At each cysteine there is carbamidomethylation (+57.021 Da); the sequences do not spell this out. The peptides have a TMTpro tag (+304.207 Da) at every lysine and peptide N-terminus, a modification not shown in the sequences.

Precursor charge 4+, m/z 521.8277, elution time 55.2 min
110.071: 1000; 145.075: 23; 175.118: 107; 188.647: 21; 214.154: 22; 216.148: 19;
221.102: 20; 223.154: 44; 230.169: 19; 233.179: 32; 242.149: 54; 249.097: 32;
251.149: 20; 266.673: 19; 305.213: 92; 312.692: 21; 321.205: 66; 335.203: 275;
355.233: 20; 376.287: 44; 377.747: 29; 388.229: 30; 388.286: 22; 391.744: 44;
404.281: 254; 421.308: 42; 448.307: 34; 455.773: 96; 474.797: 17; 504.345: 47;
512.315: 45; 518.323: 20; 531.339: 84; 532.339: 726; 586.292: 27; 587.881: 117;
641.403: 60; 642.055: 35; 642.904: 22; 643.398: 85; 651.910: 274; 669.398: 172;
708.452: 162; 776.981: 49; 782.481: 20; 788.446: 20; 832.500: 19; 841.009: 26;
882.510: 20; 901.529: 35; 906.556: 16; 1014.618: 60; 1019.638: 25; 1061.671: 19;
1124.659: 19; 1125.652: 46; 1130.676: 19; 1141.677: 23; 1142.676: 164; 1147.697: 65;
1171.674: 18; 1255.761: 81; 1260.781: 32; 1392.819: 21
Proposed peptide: VQHIQLLQKNVR
Confidence: 0.99
Could also be: none
Modifications: only the fixed ones | Molecular formula: C81[13C]14H164N24[15N]4O23 | Calculated mass: 2083.2875 Da | Mass error: -2.8 ppm | From protein: Fibrinogen alpha chain (FGA, P02671) | Taxon: Homo sapiens | Precursor neutral mass: 2083.282 Da | Residues the ladder does not order: Q8-K9, N10-V11
Peak annotations:
110.071	imm H
175.118	y1
214.154	int IQ-28
223.154	int HI-28
242.149	int IQ
251.149	int HI
305.213	cleaved tag
335.203	b3^2+
355.233	int IQL
376.287	a1
388.229	y3
391.744	b4^2+
404.281	b1
455.773	b5^2+
474.797	y5^2+
504.345	a2
512.315	b6^2+
518.323	y10^3+
531.339	y6^2+
532.339	b2
587.881	y7^2+
641.403	a3
643.398	y8-17^2+
651.910	y8^2+
669.398	b3
708.452	y9^2+
776.981	y10^2+
782.481	b4
832.500	y11-17^2+
841.009	y11^2+
1061.671	y6

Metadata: The sample was taken from Homo sapiens. The peptides come from proteins digested with trypsin. Instrument: Orbitrap Exploris 480 (fragmentation by HCD).